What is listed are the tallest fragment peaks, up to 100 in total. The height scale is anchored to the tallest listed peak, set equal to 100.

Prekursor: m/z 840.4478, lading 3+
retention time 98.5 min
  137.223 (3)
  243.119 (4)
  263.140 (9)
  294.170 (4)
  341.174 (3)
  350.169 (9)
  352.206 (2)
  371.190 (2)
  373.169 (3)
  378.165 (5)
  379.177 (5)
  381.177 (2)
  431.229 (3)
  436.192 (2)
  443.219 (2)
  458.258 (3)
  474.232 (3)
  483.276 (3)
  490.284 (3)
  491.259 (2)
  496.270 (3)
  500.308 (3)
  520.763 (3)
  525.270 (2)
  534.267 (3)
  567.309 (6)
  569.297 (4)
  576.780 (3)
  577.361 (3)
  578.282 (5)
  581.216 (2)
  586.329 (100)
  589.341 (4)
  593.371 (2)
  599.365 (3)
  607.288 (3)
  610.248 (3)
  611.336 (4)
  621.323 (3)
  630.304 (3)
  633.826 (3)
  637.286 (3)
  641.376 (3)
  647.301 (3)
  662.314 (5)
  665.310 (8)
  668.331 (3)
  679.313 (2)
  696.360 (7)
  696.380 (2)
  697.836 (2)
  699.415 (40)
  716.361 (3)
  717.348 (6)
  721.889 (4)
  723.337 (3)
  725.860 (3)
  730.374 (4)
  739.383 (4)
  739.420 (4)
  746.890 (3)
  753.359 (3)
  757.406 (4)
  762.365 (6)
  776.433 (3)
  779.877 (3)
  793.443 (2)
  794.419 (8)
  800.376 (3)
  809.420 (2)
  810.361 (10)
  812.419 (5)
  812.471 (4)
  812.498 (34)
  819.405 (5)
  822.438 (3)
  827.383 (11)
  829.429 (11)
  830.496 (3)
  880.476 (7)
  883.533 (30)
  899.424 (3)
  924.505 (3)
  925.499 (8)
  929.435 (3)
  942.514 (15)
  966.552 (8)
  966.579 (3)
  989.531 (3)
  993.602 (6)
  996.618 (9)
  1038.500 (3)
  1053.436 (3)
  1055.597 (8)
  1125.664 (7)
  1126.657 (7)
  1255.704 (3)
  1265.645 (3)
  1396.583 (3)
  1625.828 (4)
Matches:
1. TEFLSSYPLNIEEIALIPGSLGR [confident, 99%]
Formula: C115H183N27O36
Precursor error: -4.1 ppm
Share of listed intensity explained: 47%
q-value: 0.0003
Order not shown by the fragments: T1-F3, L4-S5, Y7-L9, N10-I11, P18-R23
What each peak is: 586.329 y6; 699.415 y7; 812.498 y8; 883.533 y9; 996.618 y10; 1125.664 y11; 378.165 b3; 578.282 b5; 665.310 b6; 1038.500 b9; 1265.645 b11; 569.297 y6-NH3; 647.301 b6-H2O; 810.361 b7-H2O; 350.169 a3; 567.309 internal PLNIE; 696.360 internal PLNIEE

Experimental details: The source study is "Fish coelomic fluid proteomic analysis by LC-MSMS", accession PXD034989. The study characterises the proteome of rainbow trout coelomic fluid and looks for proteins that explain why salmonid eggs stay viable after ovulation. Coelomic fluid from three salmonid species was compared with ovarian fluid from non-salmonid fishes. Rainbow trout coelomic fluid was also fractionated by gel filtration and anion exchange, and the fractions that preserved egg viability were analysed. Peptides were produced with trypsin as the protease. Spectra from timsTOF Pro.